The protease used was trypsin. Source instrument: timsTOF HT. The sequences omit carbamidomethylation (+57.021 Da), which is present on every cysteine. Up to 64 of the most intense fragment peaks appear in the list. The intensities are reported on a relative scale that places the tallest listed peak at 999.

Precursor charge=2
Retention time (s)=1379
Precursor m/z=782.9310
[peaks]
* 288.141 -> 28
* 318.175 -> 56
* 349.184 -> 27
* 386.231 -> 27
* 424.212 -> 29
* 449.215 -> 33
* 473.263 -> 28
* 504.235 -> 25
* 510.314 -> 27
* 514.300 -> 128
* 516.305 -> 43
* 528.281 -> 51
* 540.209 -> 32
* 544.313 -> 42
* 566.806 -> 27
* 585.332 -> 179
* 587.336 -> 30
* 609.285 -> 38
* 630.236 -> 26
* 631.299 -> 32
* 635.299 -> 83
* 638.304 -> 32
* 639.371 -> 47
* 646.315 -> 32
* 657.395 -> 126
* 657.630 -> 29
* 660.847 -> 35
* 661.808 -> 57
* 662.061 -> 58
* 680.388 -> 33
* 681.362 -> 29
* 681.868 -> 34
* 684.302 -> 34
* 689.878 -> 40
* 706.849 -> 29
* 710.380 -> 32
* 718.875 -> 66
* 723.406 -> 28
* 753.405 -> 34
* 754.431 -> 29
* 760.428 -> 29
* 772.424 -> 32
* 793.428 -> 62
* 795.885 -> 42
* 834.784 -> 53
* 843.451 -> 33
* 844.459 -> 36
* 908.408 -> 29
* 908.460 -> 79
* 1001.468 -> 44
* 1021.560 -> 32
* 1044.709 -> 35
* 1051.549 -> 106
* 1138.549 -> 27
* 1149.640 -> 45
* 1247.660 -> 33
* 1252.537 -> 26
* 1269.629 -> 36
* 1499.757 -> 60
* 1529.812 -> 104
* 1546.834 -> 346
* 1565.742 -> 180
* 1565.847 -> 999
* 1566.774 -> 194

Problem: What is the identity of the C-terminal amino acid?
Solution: Lysine, K.

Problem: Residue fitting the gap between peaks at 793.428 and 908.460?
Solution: Gap: 115.032 | Match: aspartate (D) | Residue mass: 115.027

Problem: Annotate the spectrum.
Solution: 318.18 is y3; 514.30 is y5; 585.33 is y6; 793.43 is y8; 908.46 is y9; 1021.56 is y10; 1149.64 is y11; 544.31 is b5; 657.40 is b6; 772.42 is b7; 843.45 is b8; 1051.55 is b10; 1247.66 is b12; 681.36 is b13++; 566.81 is y11-NH3++; 639.37 is b6-H2O; 681.87 is b13++ iso1; 844.46 is b8 iso1

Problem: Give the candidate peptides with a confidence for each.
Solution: STINKIDAHAPVNGK
Match probability: 0.99

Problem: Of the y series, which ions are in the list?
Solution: y3, y5, y6, y8, y9, y10 and y11.

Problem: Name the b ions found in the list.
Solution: b5, b6, b7, b8, b10, b12 and b13.

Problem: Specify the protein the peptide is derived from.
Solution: Serine hydrolase (D1632_05160, A0A3M7LEA2), residues 220 to 234 (not unique: other genes encoding it, 1).